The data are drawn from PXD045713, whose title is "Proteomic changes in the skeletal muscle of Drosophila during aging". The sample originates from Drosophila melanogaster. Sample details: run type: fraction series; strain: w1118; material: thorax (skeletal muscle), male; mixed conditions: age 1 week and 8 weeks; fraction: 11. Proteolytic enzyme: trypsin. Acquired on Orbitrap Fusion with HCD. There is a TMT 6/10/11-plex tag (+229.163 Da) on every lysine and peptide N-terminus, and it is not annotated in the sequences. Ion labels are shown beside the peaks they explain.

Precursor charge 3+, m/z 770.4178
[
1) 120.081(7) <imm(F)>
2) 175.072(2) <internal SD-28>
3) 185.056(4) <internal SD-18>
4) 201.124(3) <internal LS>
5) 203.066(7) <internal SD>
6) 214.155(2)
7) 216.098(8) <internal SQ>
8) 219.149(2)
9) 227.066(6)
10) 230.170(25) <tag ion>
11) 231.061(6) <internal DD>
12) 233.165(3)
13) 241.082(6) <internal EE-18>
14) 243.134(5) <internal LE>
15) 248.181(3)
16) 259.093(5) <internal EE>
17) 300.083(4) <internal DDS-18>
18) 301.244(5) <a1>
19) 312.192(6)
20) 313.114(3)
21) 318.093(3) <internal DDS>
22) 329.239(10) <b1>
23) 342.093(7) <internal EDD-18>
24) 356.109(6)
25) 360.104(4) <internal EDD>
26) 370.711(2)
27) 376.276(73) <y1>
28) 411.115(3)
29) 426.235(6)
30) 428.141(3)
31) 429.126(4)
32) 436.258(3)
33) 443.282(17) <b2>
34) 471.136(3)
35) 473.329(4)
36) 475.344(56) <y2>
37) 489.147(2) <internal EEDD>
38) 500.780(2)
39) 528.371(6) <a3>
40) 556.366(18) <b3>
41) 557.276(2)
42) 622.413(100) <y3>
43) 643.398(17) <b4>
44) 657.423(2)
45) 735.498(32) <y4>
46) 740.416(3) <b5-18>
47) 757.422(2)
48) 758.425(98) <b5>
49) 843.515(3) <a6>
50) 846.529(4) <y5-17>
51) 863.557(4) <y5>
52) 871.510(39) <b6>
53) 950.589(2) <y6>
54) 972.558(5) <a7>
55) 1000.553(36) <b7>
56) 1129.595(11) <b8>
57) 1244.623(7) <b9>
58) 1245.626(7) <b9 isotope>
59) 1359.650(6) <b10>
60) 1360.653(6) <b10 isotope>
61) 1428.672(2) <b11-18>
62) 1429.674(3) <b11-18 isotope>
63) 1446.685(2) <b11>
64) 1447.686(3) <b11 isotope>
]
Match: VNLSDLEEDDSQIFVK
Assignment confidence: 0.99
Elemental formula: C96[13C]8H167N21[15N]2O35 | Calculated monoisotopic mass: 2308.2204 Da | Explained intensity: 91% | Bonds covered: 15 of 15 | From protein: LD22662p (SNF4Agamma, Q9VDD2) | Residues: 911-926